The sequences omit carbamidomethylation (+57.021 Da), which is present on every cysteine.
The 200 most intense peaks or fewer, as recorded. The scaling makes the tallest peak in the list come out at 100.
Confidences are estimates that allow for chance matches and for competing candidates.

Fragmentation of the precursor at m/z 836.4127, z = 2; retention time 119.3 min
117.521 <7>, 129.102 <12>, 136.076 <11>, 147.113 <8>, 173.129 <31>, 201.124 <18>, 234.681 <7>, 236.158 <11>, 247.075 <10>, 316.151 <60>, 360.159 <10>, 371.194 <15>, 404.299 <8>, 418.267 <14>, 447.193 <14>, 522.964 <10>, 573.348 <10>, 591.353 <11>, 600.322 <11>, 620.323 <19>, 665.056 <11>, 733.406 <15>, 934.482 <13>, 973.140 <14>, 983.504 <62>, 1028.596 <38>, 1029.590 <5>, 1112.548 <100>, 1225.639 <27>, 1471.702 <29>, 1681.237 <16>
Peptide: SLDMLESYLSDGTLK
Assignment confidence: 0.99
Other possibilities: nothing close
Mods: none
Calculated mass: 1670.8073 Da
Share of listed intensity explained: 70%
Bond coverage: 9 of 14
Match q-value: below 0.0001
Precursor neutral mass: 1670.811 Da
Peak identities:
y10: 1112.548
y9: 983.504
b3: 316.151
a2: 173.129
y13: 1471.702
y11: 1225.639
y6: 620.323
b2: 201.124
y7: 733.406
y4: 418.267
b4: 447.193
y1-H2O: 129.102
Y immonium: 136.076
internal DM: 247.075
internal LDM: 360.159
y1: 147.113

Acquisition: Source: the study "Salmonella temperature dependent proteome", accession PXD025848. Sample origin: Salmonella enterica subsp. enterica serovar Typhimurium str. 14028S. Recorded for this sample: strain: 14028s (NCTC 12023); genotype: wild type; material: whole cell lysate; treatment: growth temperature 20 °C; medium: LB medium. The protease here was trypsin. MS/MS acquired on Q Exactive.